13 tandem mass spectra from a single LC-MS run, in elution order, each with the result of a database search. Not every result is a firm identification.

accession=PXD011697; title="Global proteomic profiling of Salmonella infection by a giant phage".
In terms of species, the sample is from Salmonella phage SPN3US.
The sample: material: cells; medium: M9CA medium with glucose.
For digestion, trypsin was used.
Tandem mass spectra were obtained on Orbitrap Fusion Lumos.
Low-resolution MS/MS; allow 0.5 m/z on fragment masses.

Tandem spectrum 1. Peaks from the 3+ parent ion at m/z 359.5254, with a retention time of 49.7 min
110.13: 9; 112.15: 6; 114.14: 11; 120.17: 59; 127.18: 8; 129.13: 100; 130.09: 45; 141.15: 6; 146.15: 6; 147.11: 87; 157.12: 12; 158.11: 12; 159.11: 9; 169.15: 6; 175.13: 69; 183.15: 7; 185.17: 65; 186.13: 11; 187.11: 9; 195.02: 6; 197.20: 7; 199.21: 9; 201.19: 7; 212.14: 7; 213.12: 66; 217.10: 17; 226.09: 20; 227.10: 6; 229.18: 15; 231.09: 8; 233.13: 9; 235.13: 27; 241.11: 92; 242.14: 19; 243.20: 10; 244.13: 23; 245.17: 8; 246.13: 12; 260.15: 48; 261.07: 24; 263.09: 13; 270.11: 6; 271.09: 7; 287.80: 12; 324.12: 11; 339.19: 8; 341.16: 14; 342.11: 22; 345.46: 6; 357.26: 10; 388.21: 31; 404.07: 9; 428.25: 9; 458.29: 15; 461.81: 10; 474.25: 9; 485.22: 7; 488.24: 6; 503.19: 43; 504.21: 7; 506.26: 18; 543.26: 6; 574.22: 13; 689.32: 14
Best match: [+26.0157]-VDFDADKLK
Match confidence: good
Other candidates: none in contention
Explained intensity: 44%
Stretches of unproven order: V1-D2, F3-A5
Assigned peaks:
* 147.11 = y1
* 260.15 = y2
* 388.21 = y3
* 241.11 = b2
* 574.22 = b5
* 129.13 = y1-H2O
* 213.12 = a2
* 287.80 = y5 2+ or b5 2+
* 503.19 = b4 or y4
* 689.32 = y6 or b6
* 120.17 = immonium F

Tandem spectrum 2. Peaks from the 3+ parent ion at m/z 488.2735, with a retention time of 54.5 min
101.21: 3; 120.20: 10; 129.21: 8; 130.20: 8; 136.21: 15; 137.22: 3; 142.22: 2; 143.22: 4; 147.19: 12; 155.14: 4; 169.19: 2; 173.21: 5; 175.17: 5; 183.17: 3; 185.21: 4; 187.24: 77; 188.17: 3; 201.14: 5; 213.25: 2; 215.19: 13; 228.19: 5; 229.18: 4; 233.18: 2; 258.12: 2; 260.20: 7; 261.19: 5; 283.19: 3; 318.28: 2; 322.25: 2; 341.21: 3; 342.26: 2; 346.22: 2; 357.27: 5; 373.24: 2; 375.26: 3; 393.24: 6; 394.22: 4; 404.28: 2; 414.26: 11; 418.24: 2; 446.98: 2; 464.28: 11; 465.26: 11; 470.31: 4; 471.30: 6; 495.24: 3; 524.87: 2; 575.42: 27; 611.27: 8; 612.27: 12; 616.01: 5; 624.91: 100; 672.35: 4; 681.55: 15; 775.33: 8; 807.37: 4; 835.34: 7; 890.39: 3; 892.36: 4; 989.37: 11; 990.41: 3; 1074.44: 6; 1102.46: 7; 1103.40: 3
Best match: TLVTRPW[+31.9898]YPGLK
Match confidence: good
Other candidates: none in contention
Explained intensity: 55%
Stretches of unproven order: T4-R5, P6-Y8, P9-G10
Assigned peaks:
* 147.19 = y1
* 260.20 = y2
* 414.26 = y4
* 892.36 = y7
* 575.42 = y9 2+
* 624.91 = y10 2+
* 681.55 = y11 2+
* 215.19 = b2
* 129.21 = y1-H2O
* 187.24 = a2
* 136.21 = immonium Y

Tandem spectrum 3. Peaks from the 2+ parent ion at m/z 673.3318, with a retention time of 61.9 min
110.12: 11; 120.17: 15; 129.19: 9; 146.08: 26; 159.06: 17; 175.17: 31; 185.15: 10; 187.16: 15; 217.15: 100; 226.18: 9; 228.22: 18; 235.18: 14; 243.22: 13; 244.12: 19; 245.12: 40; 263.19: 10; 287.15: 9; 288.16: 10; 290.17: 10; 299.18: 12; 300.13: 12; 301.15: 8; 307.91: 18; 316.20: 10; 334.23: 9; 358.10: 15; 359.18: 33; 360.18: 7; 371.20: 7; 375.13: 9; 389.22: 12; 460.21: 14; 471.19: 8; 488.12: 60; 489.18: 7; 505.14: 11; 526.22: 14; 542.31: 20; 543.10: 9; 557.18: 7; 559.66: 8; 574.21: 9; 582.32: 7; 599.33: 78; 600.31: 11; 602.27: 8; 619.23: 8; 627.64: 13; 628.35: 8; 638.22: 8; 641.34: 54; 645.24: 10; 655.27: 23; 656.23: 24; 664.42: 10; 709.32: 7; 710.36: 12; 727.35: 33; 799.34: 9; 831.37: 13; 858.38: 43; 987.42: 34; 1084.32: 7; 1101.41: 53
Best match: [+26.0157]-AFNEMQPIVDR
Match confidence: fair
Other candidates: none in contention
Assigned peaks:
* 175.17 = y1
* 290.17 = y2
* 389.22 = y3
* 599.33 = y5
* 727.35 = y6
* 858.38 = y7
* 987.42 = y8
* 1101.41 = y9
* 245.12 = b2
* 359.18 = b3
* 488.12 = b4
* 619.23 = b5
* 371.20 = y3-H2O
* 582.32 = y5-NH3
* 709.32 = y6-H2O
* 710.36 = y6-NH3
* 1084.32 = y9-NH3
* 471.19 = b4-NH3
* 602.27 = b5-NH3
* 217.15 = a2
* 460.21 = a4
* 664.42 = parent-H2O 2+
* 120.17 = immonium F
* 360.18 = b3 isotope
* 489.18 = b4 isotope
* 600.31 = y5 isotope

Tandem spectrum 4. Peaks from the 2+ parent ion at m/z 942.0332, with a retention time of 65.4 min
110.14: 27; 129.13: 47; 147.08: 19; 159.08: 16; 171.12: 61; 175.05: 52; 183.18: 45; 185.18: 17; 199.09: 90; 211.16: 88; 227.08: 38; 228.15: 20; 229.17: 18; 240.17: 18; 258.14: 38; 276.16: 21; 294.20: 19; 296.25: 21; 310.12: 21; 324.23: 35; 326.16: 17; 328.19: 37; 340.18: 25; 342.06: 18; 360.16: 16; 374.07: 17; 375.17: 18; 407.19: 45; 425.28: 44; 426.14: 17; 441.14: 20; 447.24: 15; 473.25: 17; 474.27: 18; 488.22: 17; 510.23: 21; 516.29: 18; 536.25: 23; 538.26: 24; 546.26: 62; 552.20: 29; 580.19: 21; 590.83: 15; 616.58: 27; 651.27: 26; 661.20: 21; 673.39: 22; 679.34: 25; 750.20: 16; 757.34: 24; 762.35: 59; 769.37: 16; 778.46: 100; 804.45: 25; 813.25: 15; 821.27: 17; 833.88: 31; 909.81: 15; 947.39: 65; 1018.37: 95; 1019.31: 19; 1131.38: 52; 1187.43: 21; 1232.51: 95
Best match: VVEPLITLAK[+57.0215]TDSVANR
Match confidence: fair
Other candidates: none in contention
Assigned peaks:
* 175.05 = y1
* 360.16 = y3
* 546.26 = y5
* 661.20 = y6
* 762.35 = y7
* 947.39 = y8
* 474.27 = y8 2+
* 1018.37 = y9
* 1131.38 = y10
* 1232.51 = y11
* 673.39 = y12 2+
* 778.46 = y14 2+
* 199.09 = b2
* 328.19 = b3
* 425.28 = b4
* 538.26 = b5
* 651.27 = b6
* 342.06 = y3-H2O
* 441.14 = y4-H2O
* 310.12 = b3-H2O
* 407.19 = b4-H2O
* 171.12 = a2
* 510.23 = a5
* 426.14 = b4 isotope
* 1019.31 = y9 isotope

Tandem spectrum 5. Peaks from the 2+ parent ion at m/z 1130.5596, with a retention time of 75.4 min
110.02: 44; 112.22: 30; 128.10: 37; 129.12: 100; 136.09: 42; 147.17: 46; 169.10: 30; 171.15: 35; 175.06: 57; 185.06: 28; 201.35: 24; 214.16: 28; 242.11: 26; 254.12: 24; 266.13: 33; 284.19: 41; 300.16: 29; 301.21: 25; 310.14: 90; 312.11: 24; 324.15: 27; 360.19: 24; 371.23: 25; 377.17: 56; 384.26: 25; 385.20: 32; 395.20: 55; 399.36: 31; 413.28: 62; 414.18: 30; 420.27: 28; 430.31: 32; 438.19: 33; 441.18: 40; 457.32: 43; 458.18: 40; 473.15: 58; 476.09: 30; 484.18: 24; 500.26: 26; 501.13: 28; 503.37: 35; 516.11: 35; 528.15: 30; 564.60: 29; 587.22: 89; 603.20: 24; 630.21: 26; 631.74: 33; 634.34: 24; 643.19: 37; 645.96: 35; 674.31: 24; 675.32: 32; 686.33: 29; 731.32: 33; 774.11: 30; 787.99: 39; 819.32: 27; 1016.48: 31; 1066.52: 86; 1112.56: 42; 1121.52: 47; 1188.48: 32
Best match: [+42.0106]-LKEVMEYHNFQLVNYYK
Match confidence: fair
Other candidates: none in contention
Assigned peaks:
* 147.17 = y1
* 310.14 = y2
* 473.15 = y3
* 587.22 = y4
* 686.33 = y5
* 1188.48 = y9
* 284.19 = b2
* 413.28 = b3
* 643.19 = b5
* 129.12 = y1-H2O
* 266.13 = b2-H2O
* 395.20 = b3-H2O
* 128.10 = a1
* 385.20 = a3
* 484.18 = a4
* 1121.52 = parent-H2O 2+
* 110.02 = immonium H
* 136.09 = immonium Y

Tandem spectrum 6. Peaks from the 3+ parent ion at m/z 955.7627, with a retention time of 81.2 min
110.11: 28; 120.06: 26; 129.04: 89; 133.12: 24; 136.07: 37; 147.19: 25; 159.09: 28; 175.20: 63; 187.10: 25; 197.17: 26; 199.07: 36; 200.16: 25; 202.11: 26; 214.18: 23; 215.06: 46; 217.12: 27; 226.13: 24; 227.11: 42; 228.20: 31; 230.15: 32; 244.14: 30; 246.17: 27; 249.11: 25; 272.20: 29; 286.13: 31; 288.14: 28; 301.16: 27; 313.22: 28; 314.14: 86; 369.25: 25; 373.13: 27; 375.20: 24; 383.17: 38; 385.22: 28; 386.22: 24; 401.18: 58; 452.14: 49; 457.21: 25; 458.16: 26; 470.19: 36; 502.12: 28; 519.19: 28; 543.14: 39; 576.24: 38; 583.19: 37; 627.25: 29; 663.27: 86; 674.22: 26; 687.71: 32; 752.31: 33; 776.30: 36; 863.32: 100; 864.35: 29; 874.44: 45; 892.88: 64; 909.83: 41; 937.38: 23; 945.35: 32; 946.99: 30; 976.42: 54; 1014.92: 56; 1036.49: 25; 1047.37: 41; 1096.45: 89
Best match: C[+39.9949]VASC[+57.0215]IYDEHREPFAALSISGPC[+57.0215]SR
Match confidence: fair
Other candidates: none in contention
Assigned peaks:
* 175.20 = y1
* 519.19 = y4
* 576.24 = y5
* 663.27 = y6
* 776.30 = y7
* 863.32 = y8
* 976.42 = y9
* 1047.37 = y10
* 892.88 = y16 2+
* 1014.92 = y18 2+
* 1096.45 = y19 2+
* 314.14 = b3
* 401.18 = b4
* 674.22 = b6
* 687.71 = b11 2+
* 752.31 = b12 2+
* 874.44 = b14 2+
* 909.83 = b15 2+
* 945.35 = b16 2+
* 383.17 = b4-H2O
* 1036.49 = b18-H2O 2+
* 215.06 = a2
* 286.13 = a3
* 373.13 = a4
* 502.12 = b12 3+ or y4-NH3
* 110.11 = immonium H
* 120.06 = immonium F
* 136.07 = immonium Y
* 864.35 = y8 isotope

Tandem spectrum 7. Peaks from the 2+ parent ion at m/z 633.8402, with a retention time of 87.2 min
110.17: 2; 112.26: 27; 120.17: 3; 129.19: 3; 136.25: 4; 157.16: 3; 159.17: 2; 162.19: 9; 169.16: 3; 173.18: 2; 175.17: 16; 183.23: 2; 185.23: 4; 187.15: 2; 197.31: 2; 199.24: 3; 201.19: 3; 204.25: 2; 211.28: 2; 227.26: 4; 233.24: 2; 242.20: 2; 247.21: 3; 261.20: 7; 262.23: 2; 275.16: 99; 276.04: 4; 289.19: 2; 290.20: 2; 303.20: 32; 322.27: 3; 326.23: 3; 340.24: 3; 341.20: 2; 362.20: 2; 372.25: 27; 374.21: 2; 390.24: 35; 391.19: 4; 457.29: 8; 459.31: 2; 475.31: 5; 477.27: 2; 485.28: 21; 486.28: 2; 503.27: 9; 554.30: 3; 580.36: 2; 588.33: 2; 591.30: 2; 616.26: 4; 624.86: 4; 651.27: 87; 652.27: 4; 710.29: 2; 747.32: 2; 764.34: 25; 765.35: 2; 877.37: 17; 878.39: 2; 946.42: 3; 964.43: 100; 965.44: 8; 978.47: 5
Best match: [+26.0157]-YLSLLPYTDR
Match confidence: fair
Other candidates: none in contention
Assigned peaks:
* 175.17 = y1
* 391.19 = y3
* 554.30 = y4
* 651.27 = y5
* 326.23 = y5 2+
* 764.34 = y6
* 877.37 = y7
* 964.43 = y8
* 303.20 = b2
* 390.24 = b3
* 503.27 = b4
* 616.26 = b5
* 157.16 = y1-H2O
* 946.42 = y8-H2O
* 372.25 = b3-H2O
* 485.28 = b4-H2O
* 162.19 = a1
* 275.16 = a2
* 362.20 = a3
* 475.31 = a4
* 624.86 = parent-H2O 2+
* 486.28 = b4-H2O isotope
* 652.27 = y5 isotope
* 765.35 = y6 isotope
* 878.39 = y7 isotope
* 965.44 = y8 isotope

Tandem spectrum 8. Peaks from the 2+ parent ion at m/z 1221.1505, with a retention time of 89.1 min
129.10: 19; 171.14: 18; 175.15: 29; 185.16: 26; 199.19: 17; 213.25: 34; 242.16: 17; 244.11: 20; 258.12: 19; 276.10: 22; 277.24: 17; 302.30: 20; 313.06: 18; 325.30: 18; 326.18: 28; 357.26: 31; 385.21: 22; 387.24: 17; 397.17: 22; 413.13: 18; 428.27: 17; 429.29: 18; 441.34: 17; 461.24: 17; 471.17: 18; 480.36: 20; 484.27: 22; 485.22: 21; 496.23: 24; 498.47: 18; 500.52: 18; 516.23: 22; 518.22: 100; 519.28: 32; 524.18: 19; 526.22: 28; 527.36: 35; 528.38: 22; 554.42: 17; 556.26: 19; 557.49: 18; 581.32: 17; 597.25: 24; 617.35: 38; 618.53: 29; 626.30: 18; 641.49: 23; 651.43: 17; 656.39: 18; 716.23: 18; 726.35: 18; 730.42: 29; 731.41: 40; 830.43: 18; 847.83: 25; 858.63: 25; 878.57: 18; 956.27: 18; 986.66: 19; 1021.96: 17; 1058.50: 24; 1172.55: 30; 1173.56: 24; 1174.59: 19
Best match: VALQ[+0.9840]DAGLSVSDINDVILVGGQTR
Match confidence: tentative
Other candidates: VALQDAGLSVSDIN[+0.9840]DVILVGGQTR [speculative]
Too few site-determining ions to place the modification firmly.
Assigned peaks under the best match:
* 175.15 = y1
* 276.10 = y2
* 461.24 = y4
* 518.22 = y5
* 617.35 = y6
* 730.42 = y7
* 171.14 = b2
* 413.13 = b4
* 656.39 = b7
* 387.24 = y3-NH3
* 581.32 = b6-H2O
* 385.21 = a4
* 519.28 = y5 isotope

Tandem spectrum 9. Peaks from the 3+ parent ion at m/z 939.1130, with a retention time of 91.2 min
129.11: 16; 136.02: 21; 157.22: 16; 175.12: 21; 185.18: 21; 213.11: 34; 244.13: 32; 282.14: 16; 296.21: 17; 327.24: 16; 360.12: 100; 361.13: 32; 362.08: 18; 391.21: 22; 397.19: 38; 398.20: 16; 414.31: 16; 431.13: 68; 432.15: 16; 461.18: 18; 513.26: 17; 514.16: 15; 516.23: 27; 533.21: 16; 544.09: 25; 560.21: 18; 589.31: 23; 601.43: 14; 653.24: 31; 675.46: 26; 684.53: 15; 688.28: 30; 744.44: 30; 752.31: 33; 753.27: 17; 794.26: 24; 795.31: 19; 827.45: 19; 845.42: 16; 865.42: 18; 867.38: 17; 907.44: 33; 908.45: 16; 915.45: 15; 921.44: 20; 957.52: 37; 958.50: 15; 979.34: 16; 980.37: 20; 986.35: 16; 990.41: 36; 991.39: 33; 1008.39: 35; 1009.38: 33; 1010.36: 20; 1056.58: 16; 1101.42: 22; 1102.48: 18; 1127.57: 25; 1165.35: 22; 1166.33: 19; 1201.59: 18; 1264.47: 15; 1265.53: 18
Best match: YPLADYALTPDM[+15.9949]AIVDANLVM[+31.9898]DMPK
Match confidence: speculative
Other candidates: YPLADYALTPDM[+15.9949]AIVDANLVMDM[+31.9898]PK [speculative]
Too few site-determining ions to place the modification firmly.
Assigned peaks under the best match:
* 244.13 = y2
* 653.24 = y5
* 327.24 = y5 2+
* 752.31 = y6
* 865.42 = y7
* 979.34 = y8
* 1165.35 = y10
* 1264.47 = y11
* 560.21 = b5
* 794.26 = b7
* 907.44 = b8
* 1008.39 = b9
* 684.53 = b12 2+
* 129.11 = y1-H2O
* 990.41 = b9-H2O
* 675.46 = b12-H2O 2+
* 136.02 = immonium Y
* 753.27 = y6 isotope
* 908.45 = b8 isotope
* 1166.33 = y10 isotope

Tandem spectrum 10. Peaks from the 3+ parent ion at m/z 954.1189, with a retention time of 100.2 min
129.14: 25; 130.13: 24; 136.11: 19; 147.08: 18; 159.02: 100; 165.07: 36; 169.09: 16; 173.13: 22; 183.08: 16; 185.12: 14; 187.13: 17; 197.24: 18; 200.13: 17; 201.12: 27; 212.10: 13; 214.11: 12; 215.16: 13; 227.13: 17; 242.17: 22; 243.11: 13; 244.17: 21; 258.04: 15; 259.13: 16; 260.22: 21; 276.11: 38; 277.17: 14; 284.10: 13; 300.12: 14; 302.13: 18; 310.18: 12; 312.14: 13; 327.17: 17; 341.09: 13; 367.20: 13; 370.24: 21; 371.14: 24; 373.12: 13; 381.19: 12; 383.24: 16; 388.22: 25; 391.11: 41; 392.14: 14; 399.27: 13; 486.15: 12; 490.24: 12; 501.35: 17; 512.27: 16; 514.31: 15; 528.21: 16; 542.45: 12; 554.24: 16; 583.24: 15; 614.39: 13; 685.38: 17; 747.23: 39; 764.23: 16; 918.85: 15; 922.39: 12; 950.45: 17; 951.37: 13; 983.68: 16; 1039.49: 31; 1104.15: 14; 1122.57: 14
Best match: M[+15.9949]QDYTLEGEEGRDMM[+31.9898]LLDALIQLK
Match confidence: speculative
Other candidates: M[+15.9949]QDYTLEGEEGRDM[+31.9898]MLLDALIQLK [speculative]
Too few site-determining ions to place the modification firmly.
Assigned peaks under the best match:
* 147.08 = y1
* 260.22 = y2
* 388.22 = y3
* 501.35 = y4
* 614.39 = y5
* 685.38 = y6
* 276.11 = b2
* 391.11 = b3
* 554.24 = b4
* 129.14 = y1-H2O
* 242.17 = y2-H2O
* 370.24 = y3-H2O
* 258.04 = b2-H2O
* 373.12 = b3-H2O
* 136.11 = immonium Y
* 392.14 = b3 isotope

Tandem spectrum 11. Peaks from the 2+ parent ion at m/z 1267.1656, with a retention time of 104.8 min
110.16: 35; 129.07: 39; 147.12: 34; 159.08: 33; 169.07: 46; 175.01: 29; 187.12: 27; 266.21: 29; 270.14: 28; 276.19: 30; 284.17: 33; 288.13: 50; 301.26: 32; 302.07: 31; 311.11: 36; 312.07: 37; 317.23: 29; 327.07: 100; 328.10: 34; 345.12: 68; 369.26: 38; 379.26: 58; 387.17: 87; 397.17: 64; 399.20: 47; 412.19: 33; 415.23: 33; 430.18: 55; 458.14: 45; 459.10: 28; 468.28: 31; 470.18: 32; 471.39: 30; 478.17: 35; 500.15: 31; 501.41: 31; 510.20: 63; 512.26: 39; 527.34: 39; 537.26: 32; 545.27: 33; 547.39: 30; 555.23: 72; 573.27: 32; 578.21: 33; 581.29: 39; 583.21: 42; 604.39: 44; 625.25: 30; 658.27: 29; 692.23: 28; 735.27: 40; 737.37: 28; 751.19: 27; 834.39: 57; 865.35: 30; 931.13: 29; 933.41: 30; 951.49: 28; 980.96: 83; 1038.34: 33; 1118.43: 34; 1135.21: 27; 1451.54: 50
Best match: DATGIDPVSLIAFDK[+57.0215]VVMTADAVK
Match confidence: fair
Other candidates: none in contention
Assigned peaks:
* 147.12 = y1
* 317.23 = y3
* 604.39 = y6
* 735.27 = y7
* 834.39 = y8
* 933.41 = y9
* 1118.43 = y10
* 1451.54 = y13
* 980.96 = y18 2+
* 187.12 = b2
* 288.13 = b3
* 345.12 = b4
* 458.14 = b5
* 573.27 = b6
* 129.07 = y1-H2O
* 169.07 = b2-H2O
* 270.14 = b3-H2O
* 327.07 = b4-H2O
* 555.23 = b6-H2O
* 751.19 = b8-H2O
* 951.49 = b10-H2O
* 159.08 = a2

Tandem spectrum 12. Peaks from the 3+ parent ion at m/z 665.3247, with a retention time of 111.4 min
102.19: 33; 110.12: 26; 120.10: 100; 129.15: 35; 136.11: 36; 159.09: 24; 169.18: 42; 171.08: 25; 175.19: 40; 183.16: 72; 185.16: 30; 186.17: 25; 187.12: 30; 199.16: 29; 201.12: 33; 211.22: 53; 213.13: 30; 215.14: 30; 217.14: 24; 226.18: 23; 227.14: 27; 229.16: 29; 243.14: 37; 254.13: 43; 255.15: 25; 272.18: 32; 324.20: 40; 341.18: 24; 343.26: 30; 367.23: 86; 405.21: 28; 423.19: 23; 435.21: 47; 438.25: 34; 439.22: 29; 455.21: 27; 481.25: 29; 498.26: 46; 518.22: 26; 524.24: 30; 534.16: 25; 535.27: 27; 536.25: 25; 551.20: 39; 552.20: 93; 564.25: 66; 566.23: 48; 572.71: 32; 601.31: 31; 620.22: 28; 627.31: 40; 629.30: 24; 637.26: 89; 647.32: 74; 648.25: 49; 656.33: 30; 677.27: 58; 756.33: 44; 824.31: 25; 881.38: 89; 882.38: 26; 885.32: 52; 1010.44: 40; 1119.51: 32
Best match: [+26.0157]-INLMEEEVEGFLEYPR
Match confidence: good
Other candidates: none in contention
Explained intensity: 38%
Stretches of unproven order: I1-N2
Assigned peaks:
* 175.19 = y1
* 272.18 = y2
* 435.21 = y3
* 564.25 = y4
* 677.27 = y5
* 824.31 = y6
* 881.38 = y7
* 1010.44 = y8
* 620.22 = y10 2+
* 254.13 = b2
* 367.23 = b3
* 498.26 = b4
* 627.31 = b5
* 756.33 = b6
* 885.32 = b7
* 481.25 = b4-NH3
* 226.18 = a2
* 120.10 = immonium F
* 136.11 = immonium Y
* 882.38 = y7 isotope

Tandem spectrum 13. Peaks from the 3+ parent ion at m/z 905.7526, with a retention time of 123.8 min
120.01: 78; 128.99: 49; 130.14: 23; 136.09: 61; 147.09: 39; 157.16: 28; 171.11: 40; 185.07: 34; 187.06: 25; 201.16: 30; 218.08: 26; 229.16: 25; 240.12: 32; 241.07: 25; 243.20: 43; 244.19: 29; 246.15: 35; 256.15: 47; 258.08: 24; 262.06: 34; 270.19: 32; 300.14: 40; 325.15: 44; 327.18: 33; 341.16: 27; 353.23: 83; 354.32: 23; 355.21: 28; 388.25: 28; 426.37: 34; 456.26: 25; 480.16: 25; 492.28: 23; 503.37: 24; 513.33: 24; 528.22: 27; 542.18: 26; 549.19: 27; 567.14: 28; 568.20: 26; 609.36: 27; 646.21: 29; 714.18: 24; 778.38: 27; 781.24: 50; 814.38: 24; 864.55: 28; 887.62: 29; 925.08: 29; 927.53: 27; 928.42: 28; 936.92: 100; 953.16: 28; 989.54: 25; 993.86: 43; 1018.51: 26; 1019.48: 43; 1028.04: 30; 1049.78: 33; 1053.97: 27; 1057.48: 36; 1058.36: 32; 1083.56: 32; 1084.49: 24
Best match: unknown